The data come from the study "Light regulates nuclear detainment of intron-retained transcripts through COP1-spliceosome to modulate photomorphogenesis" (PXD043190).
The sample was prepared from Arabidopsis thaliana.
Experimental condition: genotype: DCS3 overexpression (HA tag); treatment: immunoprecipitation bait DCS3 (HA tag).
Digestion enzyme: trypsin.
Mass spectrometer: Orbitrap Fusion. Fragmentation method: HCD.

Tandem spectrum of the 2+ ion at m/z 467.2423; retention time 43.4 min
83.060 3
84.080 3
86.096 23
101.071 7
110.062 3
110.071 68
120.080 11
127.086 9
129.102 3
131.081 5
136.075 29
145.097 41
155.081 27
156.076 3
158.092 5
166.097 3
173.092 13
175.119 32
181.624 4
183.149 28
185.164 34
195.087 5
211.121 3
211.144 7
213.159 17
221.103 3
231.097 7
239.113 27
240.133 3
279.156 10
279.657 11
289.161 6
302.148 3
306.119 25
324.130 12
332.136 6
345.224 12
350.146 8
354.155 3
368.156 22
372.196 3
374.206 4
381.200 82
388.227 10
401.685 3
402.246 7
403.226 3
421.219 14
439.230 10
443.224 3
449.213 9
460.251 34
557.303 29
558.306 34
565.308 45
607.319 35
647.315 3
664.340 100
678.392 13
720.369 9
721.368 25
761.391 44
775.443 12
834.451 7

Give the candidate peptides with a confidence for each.
- TAPGFGLDR [99%]

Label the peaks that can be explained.
175.119,y1
403.226,y3
460.251,y4
607.319,y5
664.340,y6
761.391,y7
381.200,y7^2
173.092,b2
158.092,y1-NH3
443.224,y4-NH3
647.315,y6-NH3
372.196,y7-H2O^2
155.081,b2-H2O
145.097,a2
302.148,int. PGF
86.096,Imm-L/I
120.080,Imm-F